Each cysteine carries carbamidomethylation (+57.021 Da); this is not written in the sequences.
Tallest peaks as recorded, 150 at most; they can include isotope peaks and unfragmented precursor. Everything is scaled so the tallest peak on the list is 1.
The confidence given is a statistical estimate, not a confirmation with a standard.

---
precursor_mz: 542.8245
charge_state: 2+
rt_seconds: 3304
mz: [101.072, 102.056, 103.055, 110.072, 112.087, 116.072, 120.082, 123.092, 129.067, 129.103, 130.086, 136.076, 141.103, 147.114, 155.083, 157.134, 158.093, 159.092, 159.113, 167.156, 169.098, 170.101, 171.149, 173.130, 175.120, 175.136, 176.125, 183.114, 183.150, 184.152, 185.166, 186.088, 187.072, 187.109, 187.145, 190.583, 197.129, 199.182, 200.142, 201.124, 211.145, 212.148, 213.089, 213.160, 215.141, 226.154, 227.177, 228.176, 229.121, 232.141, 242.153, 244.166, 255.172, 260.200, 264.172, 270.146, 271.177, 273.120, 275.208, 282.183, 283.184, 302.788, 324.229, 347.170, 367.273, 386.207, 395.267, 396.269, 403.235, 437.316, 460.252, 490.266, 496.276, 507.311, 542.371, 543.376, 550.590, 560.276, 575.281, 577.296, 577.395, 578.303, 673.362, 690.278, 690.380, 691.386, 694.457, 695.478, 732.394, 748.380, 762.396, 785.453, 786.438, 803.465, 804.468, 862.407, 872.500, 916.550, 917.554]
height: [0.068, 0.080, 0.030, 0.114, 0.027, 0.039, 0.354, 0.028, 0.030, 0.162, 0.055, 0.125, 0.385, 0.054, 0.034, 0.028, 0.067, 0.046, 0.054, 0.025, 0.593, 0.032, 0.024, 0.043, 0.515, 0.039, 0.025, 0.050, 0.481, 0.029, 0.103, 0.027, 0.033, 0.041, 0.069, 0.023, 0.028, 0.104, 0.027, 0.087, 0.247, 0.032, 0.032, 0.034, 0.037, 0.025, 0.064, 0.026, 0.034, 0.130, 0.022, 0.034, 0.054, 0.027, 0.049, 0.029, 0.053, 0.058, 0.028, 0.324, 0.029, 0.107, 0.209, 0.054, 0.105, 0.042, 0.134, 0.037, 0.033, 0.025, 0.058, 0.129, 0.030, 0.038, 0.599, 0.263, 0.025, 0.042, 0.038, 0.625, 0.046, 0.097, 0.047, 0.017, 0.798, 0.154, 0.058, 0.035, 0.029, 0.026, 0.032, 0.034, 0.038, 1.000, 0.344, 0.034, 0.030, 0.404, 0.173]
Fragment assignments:
175.12	y1+
403.24	y3+
490.27	y4+
577.30	y5+
690.38	y6+
803.47	y7+
916.55	y8+
507.31	y9++
169.10	b2+
282.18	b3+
395.27	b4+
158.09	y1-NH3+
273.12	y2-NH3+
386.21	y3-NH3+
560.28	y5-NH3+
785.45	y7-H2O+
786.44	y7-NH3+
264.17	b3-H2O+
141.10	a2+
367.27	a4+
173.13	int LS-CO
183.11	int LS-H2O
183.15	int PI-CO
199.18	int IL-CO
201.12	int LS
211.15	int PI
227.18	int IL
229.12	int LD
324.23	int PIL
437.32	int PILL
112.09	imm. R-NH3
170.10	b2+ isotope
176.13	y1+ isotope
184.15	int PI-CO isotope
212.15	int PI isotope
283.18	b3+ isotope
396.27	b4+ isotope
578.30	y5+ isotope
691.39	y6+ isotope
804.47	y7+ isotope
917.55	y8+ isotope
What it could be:
* APILLSSLDR 0.99
Modified residues: none
Monoisotopic mass: 1083.6288 Da
Error: +5.2 ppm
Matched intensity: 67%
Bond coverage: 8 of 9
Protein's organism: Rattus norvegicus
Precursor neutral mass: 1083.634 Da

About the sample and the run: The study covers Mus musculus and Rattus norvegicus. Proteins were proteolysed with trypsin. Precursor fragmentation: HCD.